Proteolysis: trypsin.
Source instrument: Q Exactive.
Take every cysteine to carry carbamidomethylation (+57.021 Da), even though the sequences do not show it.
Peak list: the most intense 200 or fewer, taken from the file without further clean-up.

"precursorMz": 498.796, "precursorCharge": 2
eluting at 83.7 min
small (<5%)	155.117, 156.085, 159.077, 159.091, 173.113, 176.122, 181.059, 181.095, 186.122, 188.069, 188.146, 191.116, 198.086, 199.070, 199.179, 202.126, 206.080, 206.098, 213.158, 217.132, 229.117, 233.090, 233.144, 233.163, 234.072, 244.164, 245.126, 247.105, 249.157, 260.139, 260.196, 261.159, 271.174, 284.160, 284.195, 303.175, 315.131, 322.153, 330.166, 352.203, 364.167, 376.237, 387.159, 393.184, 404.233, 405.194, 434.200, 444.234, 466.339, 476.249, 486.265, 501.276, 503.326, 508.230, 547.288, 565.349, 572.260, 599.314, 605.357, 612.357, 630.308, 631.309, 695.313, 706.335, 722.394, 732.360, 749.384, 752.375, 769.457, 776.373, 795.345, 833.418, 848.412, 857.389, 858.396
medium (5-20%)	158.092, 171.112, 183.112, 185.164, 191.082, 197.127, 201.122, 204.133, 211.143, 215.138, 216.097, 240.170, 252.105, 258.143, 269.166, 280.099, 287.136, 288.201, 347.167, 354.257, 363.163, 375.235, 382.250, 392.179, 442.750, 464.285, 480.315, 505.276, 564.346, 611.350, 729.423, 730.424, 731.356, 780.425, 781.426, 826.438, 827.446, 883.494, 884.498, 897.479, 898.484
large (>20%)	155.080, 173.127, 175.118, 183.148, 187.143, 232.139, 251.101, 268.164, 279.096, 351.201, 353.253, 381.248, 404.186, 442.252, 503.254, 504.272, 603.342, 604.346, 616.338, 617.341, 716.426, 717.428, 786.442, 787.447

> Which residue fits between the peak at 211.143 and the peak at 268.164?
For a gap of 57.021, the match is glycine (G), with residue mass 57.021.

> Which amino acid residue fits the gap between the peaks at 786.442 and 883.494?
The spacing of 97.052 matches proline (P), whose residue mass is 97.053.

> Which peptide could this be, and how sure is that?
LPGILVGDGR
Posterior probability: 99%
Not ruled out: -

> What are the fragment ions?
616.338 (y6) | 786.442 (y8) | 232.139 (y2) | 268.164 (b3) | 503.254 (y5) | 155.080 (int PG) | 175.118 (y1) | 787.447 (y8 M+1) | 404.186 (y4) | 617.341 (y6 M+1) | 381.248 (b4) | 353.253 (a4) | 442.252 (y9²⁺) | 183.148 (a2) | 883.494 (y9) | 171.112 (int GI) | 729.423 (y7) | 240.170 (a3) | 211.143 (b2) | 884.498 (y9 M+1) | 269.166 (b3 M+1) | 158.092 (y1-NH3) | 185.164 (int LV-CO) | 442.750 (y9²⁺ M+1) | 730.424 (y7 M+1) | 347.167 (y3) | 382.250 (b4 M+1) | 354.257 (a4 M+1) | 480.315 (int PGILV) | 233.144 (y2 M+1) | 213.158 (int LV) | 405.194 (y4 M+1) | 176.122 (y1 M+1) | 387.159 (y4-NH3) | 284.195 (int GIL) | 599.314 (y6-NH3) | 156.085 (int PG M+1)

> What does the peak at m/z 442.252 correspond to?
The signal at m/z 442.252 corresponds to y9²⁺, namely the last 9 residues (PGILVGDGR), charge 2+.

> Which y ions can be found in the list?
y1, y2, y3, y4, y5, y6, y7, y8 and y9.